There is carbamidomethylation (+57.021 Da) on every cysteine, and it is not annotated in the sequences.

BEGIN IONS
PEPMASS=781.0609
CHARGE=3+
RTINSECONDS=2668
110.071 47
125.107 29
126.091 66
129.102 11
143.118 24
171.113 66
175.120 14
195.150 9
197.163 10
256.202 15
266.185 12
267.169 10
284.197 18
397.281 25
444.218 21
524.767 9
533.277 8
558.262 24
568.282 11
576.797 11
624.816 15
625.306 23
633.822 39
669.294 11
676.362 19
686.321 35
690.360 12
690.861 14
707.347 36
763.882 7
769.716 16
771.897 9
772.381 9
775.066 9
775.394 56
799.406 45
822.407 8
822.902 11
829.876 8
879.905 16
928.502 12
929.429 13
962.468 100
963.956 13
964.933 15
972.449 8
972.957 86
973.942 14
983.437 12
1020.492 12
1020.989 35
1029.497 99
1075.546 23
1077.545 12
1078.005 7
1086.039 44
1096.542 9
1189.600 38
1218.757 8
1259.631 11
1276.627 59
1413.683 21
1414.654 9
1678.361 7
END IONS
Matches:
1) (+42.01)-KLISVDTEHSNIYLQNGPDR: 99%
Monoisotopic mass: 2340.1710 Da
From protein: Ceruloplasmin (CP, P00450)
Protein positions: 43-62
Labelled peaks: 962.468 (y8), 1029.497 (y18^2), 972.957 (y17^2), 171.113 (b1), 1276.627 (y11), 775.394 (prec-17^3), 110.071 (immonium H), 799.406 (y7), 1086.039 (y19^2), 633.822 (b11^2), 1189.600 (y10), 707.347 (y12^2), 1020.989 (y18-17^2), 686.321 (y6), 397.281 (b3), 558.262 (y5), 143.118 (a1), 625.306 (b11-17^2), 1075.546 (y9), 444.218 (y4), 1413.683 (y12), 284.197 (b2), 879.905 (y15^2), 624.816 (b11-18^2), 256.202 (a2), 690.861 (b12^2 13C), 175.120 (y1), 929.429 (y16^2), 963.956 (y17-18^2), 266.185 (b2-18), 928.502 (b8), 690.360 (b12^2), 1020.492 (y18-18^2), 568.282 (b10-17^2), 669.294 (y6-17), 576.797 (b10^2), 267.169 (b2-17), 775.066 (prec-18^3), 771.897 (b13^2), 524.767 (b9-17^2), 533.277 (b9^2)

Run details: Species of origin: Homo sapiens. enzyme=trypsin. For these spectra the fragmentation method was HCD.